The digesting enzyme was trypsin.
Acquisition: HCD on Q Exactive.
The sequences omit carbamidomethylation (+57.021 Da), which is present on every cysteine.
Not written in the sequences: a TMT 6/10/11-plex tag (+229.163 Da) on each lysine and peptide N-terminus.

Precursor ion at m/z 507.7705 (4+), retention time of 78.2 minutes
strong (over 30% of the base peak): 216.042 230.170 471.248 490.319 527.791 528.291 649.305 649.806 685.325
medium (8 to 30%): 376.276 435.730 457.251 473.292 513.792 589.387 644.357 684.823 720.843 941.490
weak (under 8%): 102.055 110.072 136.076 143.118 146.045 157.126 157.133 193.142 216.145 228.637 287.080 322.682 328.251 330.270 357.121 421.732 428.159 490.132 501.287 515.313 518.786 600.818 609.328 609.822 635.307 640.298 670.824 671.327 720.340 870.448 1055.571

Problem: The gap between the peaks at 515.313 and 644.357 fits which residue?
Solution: Difference 129.044, in line with glutamate (E) (residue mass 129.043).

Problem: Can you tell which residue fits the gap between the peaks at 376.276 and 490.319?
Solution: Taking the difference yields 114.043, in agreement with asparagine (N), residue mass 114.043.

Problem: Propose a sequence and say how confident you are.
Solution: REEPEALY(ph)AAVNK (confidence 99%)

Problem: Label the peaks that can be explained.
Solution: 102.055 [imm(E)], 136.076 [imm(Y)], 216.042 [imm(Y(ph))], 230.170 [intact tag], 322.682 [b3 2+], 357.121 [internal-LY(ph)], 376.276 [y1], 428.159 [internal-ALY(ph)], 435.730 [b5 2+], 471.248 [b6 2+], 473.292 [y2-NH3], 490.319 [y2], 515.313 [b2], 518.786 [b7-H2O 2+], 527.791 [b7 2+], 528.291 [b7 2+ isotope], 589.387 [y3], 640.298 [b8-H2O 2+], 644.357 [b3], 649.305 [b8 2+], 649.806 [b8 2+ isotope], 684.823 [b9 2+], 720.340 [b10 2+], 870.448 [b5], 941.490 [b6]

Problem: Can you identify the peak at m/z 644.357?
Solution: m/z 644.357, ion b3, the first 3 residues (REE), charge 1+.